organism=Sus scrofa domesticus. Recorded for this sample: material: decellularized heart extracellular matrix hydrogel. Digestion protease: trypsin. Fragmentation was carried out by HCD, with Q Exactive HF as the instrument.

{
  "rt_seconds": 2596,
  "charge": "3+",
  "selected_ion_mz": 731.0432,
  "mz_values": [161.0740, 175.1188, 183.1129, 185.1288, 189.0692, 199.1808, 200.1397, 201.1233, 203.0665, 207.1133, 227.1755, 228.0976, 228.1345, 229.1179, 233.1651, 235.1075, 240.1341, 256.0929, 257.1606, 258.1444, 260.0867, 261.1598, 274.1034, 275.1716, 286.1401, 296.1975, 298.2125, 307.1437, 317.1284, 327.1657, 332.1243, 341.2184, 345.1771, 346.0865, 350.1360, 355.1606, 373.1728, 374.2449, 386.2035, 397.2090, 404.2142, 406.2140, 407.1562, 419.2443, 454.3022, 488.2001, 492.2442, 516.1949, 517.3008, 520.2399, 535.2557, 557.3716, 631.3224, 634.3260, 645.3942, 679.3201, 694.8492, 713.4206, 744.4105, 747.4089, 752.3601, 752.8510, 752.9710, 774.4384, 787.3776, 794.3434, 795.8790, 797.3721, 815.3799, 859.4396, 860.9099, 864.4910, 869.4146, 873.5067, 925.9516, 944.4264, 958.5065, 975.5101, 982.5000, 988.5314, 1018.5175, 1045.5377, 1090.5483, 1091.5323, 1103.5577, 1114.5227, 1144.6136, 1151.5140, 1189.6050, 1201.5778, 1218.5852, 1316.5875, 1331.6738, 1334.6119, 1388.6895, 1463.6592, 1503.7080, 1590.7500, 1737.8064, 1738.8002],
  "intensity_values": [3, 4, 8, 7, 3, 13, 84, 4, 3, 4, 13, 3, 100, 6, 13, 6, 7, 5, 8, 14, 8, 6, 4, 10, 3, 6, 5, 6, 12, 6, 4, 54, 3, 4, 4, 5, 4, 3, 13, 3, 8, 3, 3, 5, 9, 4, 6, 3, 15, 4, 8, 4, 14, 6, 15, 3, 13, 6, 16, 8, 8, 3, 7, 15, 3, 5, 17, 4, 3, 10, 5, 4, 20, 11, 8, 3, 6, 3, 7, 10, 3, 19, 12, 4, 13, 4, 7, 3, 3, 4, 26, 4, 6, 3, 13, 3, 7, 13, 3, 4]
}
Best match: [+57.0215]-VALLFSDGLDDDVEKLEQK [70%]
Observed mass: 2190.108 Da
Fragment annotation: {"internal AL": 185.1288, "internal LL-CO": 199.1808, "a2+": 200.1397, "internal LD-CO": 201.1233, "internal SD": 203.0665, "internal FS-CO": 207.1133, "internal LL": 227.1755, "b2+": 228.1345, "internal LD": 229.1179, "internal LF-CO": 233.1651, "internal FS": 235.1075, "y2-H2O+": 257.1606, "y2-NH3+": 258.1444, "internal SDG": 260.0867, "internal LF": 261.1598, "y2+": 275.1716, "internal DGL": 286.1401, "internal ALL": 298.2125, "internal FSD-H2O": 332.1243, "b3+": 341.2184, "internal DDD": 346.0865, "internal FSD": 350.1360, "internal SDGL": 373.1728, "internal LLF": 374.2449, "y3-H2O+": 386.2035, "y3+": 404.2142, "internal FSDG": 407.1562, "b4+": 454.3022, "y4+": 517.3008, "y5+": 645.3942, "y12++": 694.8492, "y13++": 752.3601, "y6+": 774.4384, "y14++": 795.8790, "y15++": 869.4146, "y7+": 873.5067, "y16++": 925.9516, "y17++": 982.5000, "y8+": 988.5314, "y9+": 1103.5577, "y10+": 1218.5852, "y11+": 1331.6738, "y12+": 1388.6895, "y13+": 1503.7080, "y14+": 1590.7500, "y15+": 1737.8064, "y15+ iso1": 1738.8002}